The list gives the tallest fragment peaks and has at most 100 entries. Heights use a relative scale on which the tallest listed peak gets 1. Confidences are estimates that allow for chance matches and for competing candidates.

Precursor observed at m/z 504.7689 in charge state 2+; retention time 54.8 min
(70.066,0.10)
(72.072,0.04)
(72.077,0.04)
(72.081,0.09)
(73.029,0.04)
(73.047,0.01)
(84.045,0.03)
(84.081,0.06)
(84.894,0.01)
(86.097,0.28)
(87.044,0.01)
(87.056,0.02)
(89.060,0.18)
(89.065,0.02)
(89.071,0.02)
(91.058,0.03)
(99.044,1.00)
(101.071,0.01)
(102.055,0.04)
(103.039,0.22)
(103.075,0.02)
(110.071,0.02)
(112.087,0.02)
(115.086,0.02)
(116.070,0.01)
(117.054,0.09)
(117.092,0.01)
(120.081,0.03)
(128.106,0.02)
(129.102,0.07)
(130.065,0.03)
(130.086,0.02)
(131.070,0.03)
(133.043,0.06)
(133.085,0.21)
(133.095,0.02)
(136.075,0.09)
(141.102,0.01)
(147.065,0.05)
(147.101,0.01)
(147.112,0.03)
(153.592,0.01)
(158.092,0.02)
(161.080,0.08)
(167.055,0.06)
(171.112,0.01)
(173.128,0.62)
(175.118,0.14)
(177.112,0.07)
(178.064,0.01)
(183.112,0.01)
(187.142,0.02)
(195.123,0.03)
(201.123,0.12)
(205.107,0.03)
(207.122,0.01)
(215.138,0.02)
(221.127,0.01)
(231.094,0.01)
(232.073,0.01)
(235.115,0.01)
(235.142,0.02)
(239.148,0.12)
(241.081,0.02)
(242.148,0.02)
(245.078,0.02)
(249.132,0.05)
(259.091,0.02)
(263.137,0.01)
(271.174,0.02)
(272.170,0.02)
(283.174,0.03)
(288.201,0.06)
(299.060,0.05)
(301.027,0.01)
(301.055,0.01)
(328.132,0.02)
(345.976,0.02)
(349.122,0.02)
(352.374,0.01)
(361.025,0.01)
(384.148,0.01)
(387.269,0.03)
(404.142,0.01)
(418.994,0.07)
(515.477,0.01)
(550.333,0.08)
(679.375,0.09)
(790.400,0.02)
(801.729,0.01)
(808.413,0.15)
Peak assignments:
- immonium V, 72.08
- immonium E-H2O, 84.05
- immonium L/I, 86.10
- immonium E, 102.06
- immonium R-NH3, 112.09
- immonium Y, 136.08
- y1-NH3, 158.09
- a2, 173.13
- y1, 175.12
- b2-H2O, 183.11
- b2, 201.12
- y2-NH3, 271.17
- y2, 288.20
- y3, 387.27
- y4, 550.33
- y5, 679.38
- y6-H2O, 790.40
- y6, 808.41
Peptide call: SLEEYVLR
Confidence: 99%
Modifications: none; Precursor mass error: -5.5 ppm; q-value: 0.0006; Organism: Nitrospira moscoviensis; Measured neutral mass: 1007.523 Da; Residues the ladder does not order: S1-L2

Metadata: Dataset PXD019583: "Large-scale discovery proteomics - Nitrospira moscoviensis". The sample is from Nitrospira moscoviensis. Sample conditions: run type: fraction series; strain: M-1; genome: NZ_CP011801.1; material: cells; medium: NOB mineral salts medium with nitrite; setting: membrane bioreactor, steady state; extract: soluble protein fraction, high pH reversed-phase fractionated; fraction: high pH fraction 3. Digested with trypsin. The mass spectrometer was Q Exactive.